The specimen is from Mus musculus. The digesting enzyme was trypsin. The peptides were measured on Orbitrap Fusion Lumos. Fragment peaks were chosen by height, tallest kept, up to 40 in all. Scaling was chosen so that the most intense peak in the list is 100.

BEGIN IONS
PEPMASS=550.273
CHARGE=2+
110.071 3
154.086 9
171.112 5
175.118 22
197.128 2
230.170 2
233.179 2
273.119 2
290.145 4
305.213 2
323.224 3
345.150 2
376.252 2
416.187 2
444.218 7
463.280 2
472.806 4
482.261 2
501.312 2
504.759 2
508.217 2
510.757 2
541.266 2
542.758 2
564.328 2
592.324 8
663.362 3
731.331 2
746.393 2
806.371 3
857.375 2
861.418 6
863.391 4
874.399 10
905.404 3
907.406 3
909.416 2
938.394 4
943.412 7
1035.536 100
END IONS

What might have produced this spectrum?
1. (+304.21)-ASEAM(+15.99)DR [99%]

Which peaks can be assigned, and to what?
y1+ at 175.12, y2+ at 290.15, y4+ at 508.22, b1+ at 376.25, b2+ at 463.28, b3+ at 592.32, b4+ at 663.36, y2-NH3+ at 273.12, y4-CH4SO+ at 444.22, b5-CH4SO+ at 746.39, b6-CH4SO+ at 861.42, b6-H2O+ at 907.41, a3+ at 564.33, precursor-H2O++ at 541.27, intact tag at 305.21